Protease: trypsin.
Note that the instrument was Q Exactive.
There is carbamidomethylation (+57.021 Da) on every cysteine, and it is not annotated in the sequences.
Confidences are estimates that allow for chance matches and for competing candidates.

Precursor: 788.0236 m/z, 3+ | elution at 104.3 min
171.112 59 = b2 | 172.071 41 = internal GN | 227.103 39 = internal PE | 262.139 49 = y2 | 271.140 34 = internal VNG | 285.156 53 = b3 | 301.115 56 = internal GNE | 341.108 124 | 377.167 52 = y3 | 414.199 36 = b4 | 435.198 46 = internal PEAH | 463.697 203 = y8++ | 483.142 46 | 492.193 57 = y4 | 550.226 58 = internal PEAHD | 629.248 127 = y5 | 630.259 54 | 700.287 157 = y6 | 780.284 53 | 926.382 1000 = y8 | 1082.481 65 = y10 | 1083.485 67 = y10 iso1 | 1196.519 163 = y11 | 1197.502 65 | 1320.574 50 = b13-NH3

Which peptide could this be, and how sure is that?
LGNEGYTFANVNGVPEAHDDDK
Probability correct: 0.99
Competing matches: -

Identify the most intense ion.
At m/z 926.382: y8, corresponding to the last 8 residues (PEAHDDDK), charge 1+.